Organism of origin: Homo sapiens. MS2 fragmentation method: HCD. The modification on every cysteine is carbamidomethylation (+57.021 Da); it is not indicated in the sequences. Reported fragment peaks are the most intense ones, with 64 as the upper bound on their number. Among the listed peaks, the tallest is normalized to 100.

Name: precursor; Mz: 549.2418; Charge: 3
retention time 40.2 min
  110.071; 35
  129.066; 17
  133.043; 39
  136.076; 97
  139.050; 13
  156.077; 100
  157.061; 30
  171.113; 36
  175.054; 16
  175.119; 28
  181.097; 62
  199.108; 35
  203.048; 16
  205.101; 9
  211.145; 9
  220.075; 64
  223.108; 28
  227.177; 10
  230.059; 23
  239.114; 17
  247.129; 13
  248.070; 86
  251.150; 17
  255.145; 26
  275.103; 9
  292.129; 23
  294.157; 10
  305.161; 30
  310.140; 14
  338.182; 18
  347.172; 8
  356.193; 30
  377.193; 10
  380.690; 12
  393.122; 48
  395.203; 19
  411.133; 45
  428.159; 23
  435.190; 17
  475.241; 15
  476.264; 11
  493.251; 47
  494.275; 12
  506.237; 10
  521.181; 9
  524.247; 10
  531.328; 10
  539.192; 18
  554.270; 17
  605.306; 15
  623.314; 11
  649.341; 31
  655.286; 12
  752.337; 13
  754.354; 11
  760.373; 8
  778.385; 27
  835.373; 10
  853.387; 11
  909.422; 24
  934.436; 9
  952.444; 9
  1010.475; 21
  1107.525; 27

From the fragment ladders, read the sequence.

At charge 3+, a precursor m/z of 549.2418 gives a neutral mass of 1644.704 Da.

y ladder (C-terminus first), start = water + proton (19.018):
y1 156.077: +137.059 = H
y2 255.145: +99.068 = V
y3 356.193: +101.048 = T
y4 493.251: +137.058 = H
y 649.341: +156.090 = tentatively R, or G + V, order unknown
y 778.385: +129.044 = E
y 909.422: +131.037 = M
y 1010.475: +101.053 = T
y 1107.525: +97.050 = P
MH+ - last y ion: 538.19 = residues left unassigned

b ladder, read from the N-terminal end, beginning with a proton (1.007):
b2 248.070: +247.063 = tentatively C(+57.02) + S, order unknown
b3 411.133: +163.063 = Y
b4 539.192: +128.059 = Q

Sequence with mass gaps: [247.063 Da]YQPTME[156.090 Da]HTVH.

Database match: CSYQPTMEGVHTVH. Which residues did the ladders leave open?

C[Carbamidomethyl]S accounts for the 247.063 gap (calc. 247.063).
GV accounts for the 156.090 gap (calc. 156.090).
Its calculated mass is 1644.702 Da, and the precursor gives 1644.704.

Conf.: confident
Peak annotations: {"H immonium": 110.071, "a1": 133.043, "Y immonium": 136.076, "y1": 156.077, "int PT-CO": 171.113, "int PT-H2O": 181.097, "int PT": 199.108, "a2": 220.075, "b2-H2O": 230.059, "int HT": 239.114, "y4²⁺": 247.129, "b2": 248.070, "y2": 255.145, "int YQ": 292.129, "int GVH": 294.157, "y3-H2O": 338.182, "y3": 356.193, "y7-H2O²⁺": 380.690, "b3-H2O": 393.122, "int GVHT": 395.203, "b3": 411.133, "y4-H2O": 475.241, "y4": 493.251, "b4-H2O": 521.181, "b4": 539.192, "y10²⁺": 554.270, "y6": 649.341, "y7-H2O": 760.373, "y7": 778.385, "y8": 909.422, "y9": 1010.475, "y10": 1107.525}